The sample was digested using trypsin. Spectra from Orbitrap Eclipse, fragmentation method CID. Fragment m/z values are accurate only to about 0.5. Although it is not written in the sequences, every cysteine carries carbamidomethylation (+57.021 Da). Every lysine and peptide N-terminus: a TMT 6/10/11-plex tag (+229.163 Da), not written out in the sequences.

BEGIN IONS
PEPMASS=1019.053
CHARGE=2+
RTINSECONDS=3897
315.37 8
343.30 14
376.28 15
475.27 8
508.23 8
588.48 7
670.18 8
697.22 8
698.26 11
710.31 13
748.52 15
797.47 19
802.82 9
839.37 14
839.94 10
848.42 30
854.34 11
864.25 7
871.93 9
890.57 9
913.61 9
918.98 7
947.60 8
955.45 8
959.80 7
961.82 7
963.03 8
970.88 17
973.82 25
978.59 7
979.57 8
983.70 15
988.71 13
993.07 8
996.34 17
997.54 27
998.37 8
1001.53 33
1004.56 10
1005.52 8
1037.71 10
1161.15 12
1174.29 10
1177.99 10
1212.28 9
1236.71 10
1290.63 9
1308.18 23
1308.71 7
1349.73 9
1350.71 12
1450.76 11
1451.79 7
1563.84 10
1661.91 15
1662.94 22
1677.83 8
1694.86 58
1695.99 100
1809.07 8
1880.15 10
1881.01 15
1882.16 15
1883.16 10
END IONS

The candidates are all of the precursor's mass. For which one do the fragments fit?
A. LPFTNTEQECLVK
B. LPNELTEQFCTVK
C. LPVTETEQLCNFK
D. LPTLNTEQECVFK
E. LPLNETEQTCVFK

Candidate A: LPFTNTEQECLVK.

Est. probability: 99%
Identified fragments: 1694.86 = y12 | 848.42 = y12(2+) | 1661.91 = b12 | 748.52 = y4 | 376.28 = y1 | 343.30 = b1 | 1450.76 = y10 | 1004.56 = a7 | 1349.73 = y9 | 315.37 = a1 | 475.27 = y2 | 1677.83 = y12-NH3 | 588.48 = y3 | 1451.79 = y10 M+1